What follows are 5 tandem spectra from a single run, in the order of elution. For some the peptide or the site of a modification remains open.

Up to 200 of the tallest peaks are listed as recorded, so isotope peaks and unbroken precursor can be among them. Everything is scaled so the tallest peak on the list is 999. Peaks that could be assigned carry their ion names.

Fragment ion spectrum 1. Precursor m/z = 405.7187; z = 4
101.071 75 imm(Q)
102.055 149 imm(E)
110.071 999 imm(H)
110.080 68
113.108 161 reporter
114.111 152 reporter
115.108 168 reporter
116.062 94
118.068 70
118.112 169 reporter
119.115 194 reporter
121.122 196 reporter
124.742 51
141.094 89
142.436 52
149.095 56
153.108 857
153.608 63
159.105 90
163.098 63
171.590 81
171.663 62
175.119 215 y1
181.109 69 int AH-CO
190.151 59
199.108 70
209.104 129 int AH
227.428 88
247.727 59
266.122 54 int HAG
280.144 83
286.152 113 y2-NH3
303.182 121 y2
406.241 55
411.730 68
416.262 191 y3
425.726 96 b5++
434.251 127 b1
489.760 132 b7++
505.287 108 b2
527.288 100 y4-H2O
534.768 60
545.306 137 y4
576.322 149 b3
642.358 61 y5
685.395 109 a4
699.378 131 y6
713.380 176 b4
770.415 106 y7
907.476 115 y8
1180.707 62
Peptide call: (itraq8)-EAAHHAGPELQR (99%)

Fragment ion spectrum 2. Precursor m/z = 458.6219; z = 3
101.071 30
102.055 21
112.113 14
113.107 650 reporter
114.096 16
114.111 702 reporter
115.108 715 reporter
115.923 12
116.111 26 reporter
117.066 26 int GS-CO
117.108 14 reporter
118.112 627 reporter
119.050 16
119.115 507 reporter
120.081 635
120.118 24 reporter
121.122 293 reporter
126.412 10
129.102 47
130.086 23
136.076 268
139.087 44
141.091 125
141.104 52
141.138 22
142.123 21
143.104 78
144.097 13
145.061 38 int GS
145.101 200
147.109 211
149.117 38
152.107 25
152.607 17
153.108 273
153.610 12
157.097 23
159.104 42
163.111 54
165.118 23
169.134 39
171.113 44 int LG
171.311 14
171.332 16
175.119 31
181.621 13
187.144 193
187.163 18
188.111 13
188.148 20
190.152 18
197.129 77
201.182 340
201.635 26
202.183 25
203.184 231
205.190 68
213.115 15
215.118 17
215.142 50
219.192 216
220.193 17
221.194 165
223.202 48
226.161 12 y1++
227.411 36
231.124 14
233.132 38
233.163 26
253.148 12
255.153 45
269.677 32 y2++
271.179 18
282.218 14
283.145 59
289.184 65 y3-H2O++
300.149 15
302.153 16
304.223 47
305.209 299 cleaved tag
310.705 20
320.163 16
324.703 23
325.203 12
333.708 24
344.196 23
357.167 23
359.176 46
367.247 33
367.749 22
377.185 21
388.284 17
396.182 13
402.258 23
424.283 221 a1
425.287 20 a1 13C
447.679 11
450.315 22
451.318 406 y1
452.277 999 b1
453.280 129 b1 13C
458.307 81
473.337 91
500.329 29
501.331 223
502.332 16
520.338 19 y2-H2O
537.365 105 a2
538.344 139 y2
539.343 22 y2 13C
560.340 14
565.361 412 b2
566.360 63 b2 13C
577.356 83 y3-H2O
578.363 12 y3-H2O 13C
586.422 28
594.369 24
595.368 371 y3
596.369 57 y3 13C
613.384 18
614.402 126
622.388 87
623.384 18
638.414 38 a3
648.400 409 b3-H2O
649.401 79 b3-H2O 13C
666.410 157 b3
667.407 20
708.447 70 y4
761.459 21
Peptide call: (itraq8)-FLTLGSK(itraq8) (50%); or (itraq8)-FITIGSK(itraq8) (50%)

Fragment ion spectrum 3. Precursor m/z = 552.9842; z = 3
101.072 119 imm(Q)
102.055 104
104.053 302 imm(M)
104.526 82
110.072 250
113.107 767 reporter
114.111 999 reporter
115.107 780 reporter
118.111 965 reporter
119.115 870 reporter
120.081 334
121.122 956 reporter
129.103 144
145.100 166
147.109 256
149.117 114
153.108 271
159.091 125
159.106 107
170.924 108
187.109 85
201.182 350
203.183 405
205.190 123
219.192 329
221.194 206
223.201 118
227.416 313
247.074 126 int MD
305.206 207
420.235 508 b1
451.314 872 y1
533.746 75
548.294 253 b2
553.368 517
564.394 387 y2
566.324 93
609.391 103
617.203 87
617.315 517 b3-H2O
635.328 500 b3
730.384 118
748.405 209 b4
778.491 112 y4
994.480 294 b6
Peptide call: (itraq8)-DQSIMDVLK(itraq8) (99%)

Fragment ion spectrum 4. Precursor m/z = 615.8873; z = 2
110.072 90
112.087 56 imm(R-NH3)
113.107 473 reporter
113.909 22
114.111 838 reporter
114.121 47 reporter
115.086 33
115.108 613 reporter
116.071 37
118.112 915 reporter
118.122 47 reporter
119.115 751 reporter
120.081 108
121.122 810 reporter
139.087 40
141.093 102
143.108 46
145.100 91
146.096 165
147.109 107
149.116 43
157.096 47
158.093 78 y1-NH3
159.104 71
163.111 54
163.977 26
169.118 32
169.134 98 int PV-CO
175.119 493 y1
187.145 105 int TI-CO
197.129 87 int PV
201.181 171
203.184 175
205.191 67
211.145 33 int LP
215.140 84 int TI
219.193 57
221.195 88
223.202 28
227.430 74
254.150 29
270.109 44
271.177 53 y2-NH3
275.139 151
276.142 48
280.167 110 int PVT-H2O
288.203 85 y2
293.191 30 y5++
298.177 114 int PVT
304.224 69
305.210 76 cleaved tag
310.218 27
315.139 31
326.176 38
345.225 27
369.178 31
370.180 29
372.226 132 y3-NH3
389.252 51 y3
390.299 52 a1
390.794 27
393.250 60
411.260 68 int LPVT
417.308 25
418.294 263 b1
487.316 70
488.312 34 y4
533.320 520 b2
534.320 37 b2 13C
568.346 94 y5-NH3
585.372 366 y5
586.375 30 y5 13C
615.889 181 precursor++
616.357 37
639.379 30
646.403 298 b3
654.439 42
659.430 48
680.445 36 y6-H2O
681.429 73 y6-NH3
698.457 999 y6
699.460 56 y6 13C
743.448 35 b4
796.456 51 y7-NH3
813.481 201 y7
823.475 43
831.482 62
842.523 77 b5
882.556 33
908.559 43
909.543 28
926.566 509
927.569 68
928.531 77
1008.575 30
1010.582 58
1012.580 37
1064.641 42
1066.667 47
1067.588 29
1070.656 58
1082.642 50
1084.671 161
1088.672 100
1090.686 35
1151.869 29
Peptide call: (itraq8)-LDLPVTIR (99%)

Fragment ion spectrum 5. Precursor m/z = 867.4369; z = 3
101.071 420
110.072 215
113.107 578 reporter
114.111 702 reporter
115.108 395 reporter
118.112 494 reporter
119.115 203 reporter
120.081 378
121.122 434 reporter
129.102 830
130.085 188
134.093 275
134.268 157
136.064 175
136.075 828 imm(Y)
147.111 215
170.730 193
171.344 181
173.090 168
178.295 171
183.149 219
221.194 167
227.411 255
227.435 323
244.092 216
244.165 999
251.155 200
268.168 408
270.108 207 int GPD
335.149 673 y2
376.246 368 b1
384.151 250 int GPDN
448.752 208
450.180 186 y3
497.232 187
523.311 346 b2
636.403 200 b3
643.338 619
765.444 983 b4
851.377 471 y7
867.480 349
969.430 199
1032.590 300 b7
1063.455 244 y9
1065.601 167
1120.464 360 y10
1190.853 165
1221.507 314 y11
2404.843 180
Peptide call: (itraq8)-AFLEPLGLAYTGPDNSSIDC(cam)R (99%)

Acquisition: Source organism: Capra hircus. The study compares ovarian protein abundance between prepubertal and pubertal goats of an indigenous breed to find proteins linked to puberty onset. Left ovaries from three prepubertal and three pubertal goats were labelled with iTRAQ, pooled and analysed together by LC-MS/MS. The sample: strain: Anhui white goat; material: ovary; itraq mix: prepubertal and pubertal ovaries. Proteins were subjected to digestion with trypsin. Note that the instrument was Q Exactive HF.